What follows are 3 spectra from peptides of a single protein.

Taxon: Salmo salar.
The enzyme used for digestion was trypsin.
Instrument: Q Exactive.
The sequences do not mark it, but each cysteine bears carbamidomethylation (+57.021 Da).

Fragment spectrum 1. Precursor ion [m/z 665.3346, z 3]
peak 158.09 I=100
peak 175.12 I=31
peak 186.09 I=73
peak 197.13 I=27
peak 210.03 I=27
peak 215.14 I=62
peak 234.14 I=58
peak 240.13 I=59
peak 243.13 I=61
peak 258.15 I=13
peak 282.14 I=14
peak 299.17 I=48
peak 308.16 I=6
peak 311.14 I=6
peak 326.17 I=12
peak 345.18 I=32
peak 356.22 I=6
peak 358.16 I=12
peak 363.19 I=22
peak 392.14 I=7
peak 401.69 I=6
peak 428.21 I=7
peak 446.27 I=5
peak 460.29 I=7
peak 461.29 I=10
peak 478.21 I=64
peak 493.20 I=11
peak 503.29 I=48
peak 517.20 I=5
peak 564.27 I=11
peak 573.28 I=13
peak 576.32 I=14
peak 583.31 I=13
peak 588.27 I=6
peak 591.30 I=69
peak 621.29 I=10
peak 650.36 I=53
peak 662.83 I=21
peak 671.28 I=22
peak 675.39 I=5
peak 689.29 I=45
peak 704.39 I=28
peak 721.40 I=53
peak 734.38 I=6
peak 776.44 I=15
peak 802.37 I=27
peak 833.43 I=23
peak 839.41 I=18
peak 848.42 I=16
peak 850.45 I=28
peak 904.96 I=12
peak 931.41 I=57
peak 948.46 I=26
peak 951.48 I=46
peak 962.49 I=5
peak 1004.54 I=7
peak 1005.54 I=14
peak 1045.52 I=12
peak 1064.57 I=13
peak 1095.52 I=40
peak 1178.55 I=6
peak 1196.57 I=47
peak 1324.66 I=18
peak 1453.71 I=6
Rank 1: NAIELEKTFDEIIDESK [high, 99%]
Fragment ions:
234.14 → y2
363.19 → y3
478.21 → y4
591.30 → y5
704.39 → y6
833.43 → y7
1095.52 → y9
1196.57 → y10
1324.66 → y11
662.83 → y11^2+
1453.71 → y12
848.42 → y14^2+
904.96 → y15^2+
186.09 → b2
299.17 → b3
428.21 → b4
345.18 → y3-H2O
573.28 → y5-H2O
1178.55 → y10-H2O
839.41 → y14-H2O^2+
282.14 → b3-NH3
158.09 → a2
215.14 → int IE-CO
240.13 → int EK-H2O
243.13 → int IE
258.15 → int EK
358.16 → int DEI
392.14 → int FDE
493.20 → int TFDE

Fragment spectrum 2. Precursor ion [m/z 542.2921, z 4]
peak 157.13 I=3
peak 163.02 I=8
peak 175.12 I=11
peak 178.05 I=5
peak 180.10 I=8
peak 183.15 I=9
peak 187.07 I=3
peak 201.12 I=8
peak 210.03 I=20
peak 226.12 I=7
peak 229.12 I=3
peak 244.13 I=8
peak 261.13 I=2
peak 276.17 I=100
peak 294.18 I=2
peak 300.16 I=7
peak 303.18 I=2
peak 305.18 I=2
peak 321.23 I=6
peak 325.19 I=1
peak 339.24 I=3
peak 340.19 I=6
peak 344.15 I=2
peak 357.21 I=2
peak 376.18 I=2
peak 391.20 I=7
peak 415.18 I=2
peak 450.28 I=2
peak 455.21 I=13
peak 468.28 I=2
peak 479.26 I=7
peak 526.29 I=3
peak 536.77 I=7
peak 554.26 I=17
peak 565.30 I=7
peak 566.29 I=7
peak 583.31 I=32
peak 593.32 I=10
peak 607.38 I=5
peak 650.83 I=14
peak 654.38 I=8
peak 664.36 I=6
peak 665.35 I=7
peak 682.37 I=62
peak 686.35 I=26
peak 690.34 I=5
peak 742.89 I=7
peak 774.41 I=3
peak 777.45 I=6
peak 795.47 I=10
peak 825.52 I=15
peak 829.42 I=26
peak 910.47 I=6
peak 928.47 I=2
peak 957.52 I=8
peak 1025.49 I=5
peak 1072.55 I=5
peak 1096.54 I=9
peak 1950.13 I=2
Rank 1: KPLEDVLADLDKFKYDTR [high, 99%]
Fragment ions:
175.12 → y1
276.17 → y2
391.20 → y3
554.26 → y4
829.42 → y6
957.52 → y7
479.26 → y7^2+
1072.55 → y8
536.77 → y8^2+
593.32 → y9^2+
650.83 → y10^2+
686.35 → y11^2+
339.24 → b3
468.28 → b4
583.31 → b5
682.37 → b6
795.47 → b7
742.89 → b13^2+
321.23 → b3-H2O
450.28 → b4-H2O
565.30 → b5-H2O
566.29 → b5-NH3
664.36 → b6-H2O
665.35 → b6-NH3
777.45 → b7-H2O
654.38 → a6
187.07 → int AD
201.12 → int DL-CO
229.12 → int DL
244.13 → int DK
300.16 → int LAD
340.19 → int PLE
344.15 → int EDV
357.21 → int LDK
415.18 → int ADLD
455.21 → int PLED

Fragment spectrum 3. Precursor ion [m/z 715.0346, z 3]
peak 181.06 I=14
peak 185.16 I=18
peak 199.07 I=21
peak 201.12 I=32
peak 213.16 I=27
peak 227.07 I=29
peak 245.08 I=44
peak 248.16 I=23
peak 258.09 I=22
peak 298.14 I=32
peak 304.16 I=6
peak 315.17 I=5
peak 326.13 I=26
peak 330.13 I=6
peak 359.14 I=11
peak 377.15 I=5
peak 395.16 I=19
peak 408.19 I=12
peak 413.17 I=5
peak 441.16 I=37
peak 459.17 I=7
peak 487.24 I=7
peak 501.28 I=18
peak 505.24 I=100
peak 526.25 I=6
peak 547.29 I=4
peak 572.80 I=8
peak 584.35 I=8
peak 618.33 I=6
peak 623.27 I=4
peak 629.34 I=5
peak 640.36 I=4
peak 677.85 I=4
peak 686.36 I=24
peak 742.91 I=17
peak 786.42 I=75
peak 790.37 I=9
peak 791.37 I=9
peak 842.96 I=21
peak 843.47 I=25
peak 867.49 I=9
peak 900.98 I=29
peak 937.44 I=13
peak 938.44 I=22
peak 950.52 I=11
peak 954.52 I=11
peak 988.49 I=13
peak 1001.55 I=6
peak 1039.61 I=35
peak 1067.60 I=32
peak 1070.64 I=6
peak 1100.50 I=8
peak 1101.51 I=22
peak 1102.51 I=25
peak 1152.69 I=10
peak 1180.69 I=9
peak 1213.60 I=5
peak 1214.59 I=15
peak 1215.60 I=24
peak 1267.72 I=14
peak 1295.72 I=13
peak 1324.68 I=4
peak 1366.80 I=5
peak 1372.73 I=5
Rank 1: EDVDISINIRPICIPCTK [high, 99%]
Fragment ions:
248.16 → y2
408.19 → y3
505.24 → y4
618.33 → y5
988.49 → y8
572.80 → y9^2+
629.34 → y10^2+
686.36 → y11^2+
742.91 → y12^2+
786.42 → y13^2+
842.96 → y14^2+
245.08 → b2
459.17 → b4
487.24 → y4-H2O
677.85 → y11-NH3^2+
227.07 → b2-H2O
326.13 → b3-H2O
441.16 → b4-H2O
201.12 → int IS
258.09 → int PC
315.17 → int SIN
330.13 → int DVD
359.14 → int PCT
843.47 → y14^2+ isotope

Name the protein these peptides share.
C3/C5 convertase (LOC106563698, A0A1S3L2E5).

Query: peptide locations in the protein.
KPLEDVLADLDKFKYDTR (325-342), NAIELEKTFDEIIDESK (449-465), EDVDISINIRPICIPCTK (579-596).

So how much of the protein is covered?
Of 773 residues, they cover 53 (7%).